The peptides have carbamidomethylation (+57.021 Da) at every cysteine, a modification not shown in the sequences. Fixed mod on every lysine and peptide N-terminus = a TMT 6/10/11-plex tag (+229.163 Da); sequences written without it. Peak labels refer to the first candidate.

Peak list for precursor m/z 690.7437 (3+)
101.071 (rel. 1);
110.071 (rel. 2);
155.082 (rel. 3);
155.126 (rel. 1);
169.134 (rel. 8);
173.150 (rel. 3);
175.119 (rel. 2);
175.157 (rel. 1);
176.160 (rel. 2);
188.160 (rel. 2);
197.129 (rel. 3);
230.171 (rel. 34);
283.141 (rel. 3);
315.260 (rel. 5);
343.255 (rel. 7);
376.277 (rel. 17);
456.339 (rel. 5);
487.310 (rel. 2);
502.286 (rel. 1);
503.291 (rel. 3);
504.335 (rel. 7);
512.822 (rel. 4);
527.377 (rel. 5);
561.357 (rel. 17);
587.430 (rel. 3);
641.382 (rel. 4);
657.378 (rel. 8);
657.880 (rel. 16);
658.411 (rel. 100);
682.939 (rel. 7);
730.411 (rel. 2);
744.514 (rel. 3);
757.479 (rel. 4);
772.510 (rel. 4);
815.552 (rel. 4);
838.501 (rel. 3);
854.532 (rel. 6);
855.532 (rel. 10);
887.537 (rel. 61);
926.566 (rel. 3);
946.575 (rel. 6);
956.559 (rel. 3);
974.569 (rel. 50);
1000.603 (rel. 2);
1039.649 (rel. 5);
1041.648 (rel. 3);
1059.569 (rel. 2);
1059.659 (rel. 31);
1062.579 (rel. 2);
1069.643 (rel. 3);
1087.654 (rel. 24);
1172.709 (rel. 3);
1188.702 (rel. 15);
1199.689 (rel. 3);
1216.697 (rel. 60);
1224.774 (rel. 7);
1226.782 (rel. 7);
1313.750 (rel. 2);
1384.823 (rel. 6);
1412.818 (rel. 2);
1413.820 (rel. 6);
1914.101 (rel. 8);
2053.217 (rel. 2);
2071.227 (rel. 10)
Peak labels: y1 376.277; y2 504.335; y3 561.357; y4 658.411; y5 757.479; y6 854.532; b1 587.430; b3 772.510; b4 887.537; b5 974.569; b6 1087.654; b7 1216.697; b8 1313.750; b8(2+) 657.378; b9 1412.818; y2-NH3 487.310; y4-NH3 641.382; b5-H2O 956.559; b6-H2O 1069.643; a3 744.514; a5 946.575; a6 1059.659; a7 1188.702; a9 1384.823; internal PG 155.082; internal PV-CO 169.134; internal PV 197.129; internal PGQ 283.141; imm(Q) 101.071; cleaved tag 230.171
Proposed sequence: KGQDSIEPVPGQK (confidence 99%)
Mods: only the fixed ones; Formula: C83[13C]12H159N20[15N]3O27; Calculated mass: 2069.2089 Da; Mass error: +0.2 ppm; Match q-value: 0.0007; Source protein: Translation initiation factor eIF2B subunit gamma (EIF2B3, Q9NR50); Species: Homo sapiens; Precursor neutral mass: 2069.209 Da; Order not shown by the fragments: G2-Q3

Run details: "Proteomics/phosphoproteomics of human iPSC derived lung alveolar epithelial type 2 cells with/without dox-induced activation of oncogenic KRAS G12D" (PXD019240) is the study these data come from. Sample species: Homo sapiens. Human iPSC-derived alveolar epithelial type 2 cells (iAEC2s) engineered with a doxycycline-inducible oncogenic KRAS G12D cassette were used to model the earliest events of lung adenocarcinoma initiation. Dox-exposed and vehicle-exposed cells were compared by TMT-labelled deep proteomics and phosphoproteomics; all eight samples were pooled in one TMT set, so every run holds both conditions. Sample details: strain: iPSC line with NKX2-1 GFP and SFTPC tdTomato reporters; material: iPSC-derived alveolar epithelial type 2 cells; genotype: doxycycline-inducible KRAS G12D in AAVS1; extract: whole proteome; tmt mix: doxycycline vs vehicle. The proteins were cleaved with trypsin. MS instrument: Q Exactive HF-X. Where isotope peaks gave a fragment's charge, it was converted to its singly charged m/z.